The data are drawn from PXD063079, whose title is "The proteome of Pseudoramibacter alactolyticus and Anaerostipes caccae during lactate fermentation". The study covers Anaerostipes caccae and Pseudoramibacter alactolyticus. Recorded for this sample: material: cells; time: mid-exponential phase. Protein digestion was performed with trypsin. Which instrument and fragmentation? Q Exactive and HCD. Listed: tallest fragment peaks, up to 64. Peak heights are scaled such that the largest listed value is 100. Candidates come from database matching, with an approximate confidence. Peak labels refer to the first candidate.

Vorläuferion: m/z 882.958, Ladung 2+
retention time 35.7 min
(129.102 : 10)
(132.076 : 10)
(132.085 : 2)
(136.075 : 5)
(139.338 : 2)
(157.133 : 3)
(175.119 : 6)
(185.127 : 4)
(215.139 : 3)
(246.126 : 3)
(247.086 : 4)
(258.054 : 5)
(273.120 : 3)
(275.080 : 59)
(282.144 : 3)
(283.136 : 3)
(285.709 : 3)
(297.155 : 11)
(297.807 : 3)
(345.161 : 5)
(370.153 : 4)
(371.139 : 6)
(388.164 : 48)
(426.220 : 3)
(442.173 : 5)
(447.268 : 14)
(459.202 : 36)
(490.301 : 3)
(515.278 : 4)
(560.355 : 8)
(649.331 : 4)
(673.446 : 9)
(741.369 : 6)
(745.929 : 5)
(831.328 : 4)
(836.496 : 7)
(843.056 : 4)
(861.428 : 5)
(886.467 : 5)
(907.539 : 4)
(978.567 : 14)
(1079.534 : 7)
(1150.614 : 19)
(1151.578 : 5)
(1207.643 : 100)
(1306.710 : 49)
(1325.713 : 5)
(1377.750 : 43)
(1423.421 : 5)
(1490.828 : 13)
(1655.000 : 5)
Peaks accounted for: y(12) = 1207.64; b(2) = 275.08; y(13) = 1306.71; b(3) = 388.16; y(14) = 1377.75; b(4) = 459.20; y(11) = 1150.61; y(9) = 978.57; y(4) = 447.27; y(15) = 1490.83; y(1)-H2O = 129.10; y(5) = 560.36; y(7) = 836.50; b(3)-NH3 = 371.14; internal C[Carbamidomethyl]LA = 345.16; b(2)-NH3 = 258.05; b(4)-NH3 = 442.17; y(15)++ = 745.93; imm Y = 136.08; y(8) = 907.54; a(2) = 247.09; b(3)-H2O = 370.15; internal LA = 185.13; internal LA-CO = 157.13
Top hit: NC[Carbamidomethyl]LAVGGDAAYLISGRK
Confidence in the match: 99%
Chemical formula: C75H125N23O24S | Calculated mass: 1763.8989 Da | Source protein: Electron transfer flavoprotein small subunit (etfB, E6MI06) | Taxon: Pseudoramibacter alactolyticus | Neutral mass: 1763.901 Da | Residues whose order the peaks leave open: N1-C2, G7-D8, Y11-L12, S14-K17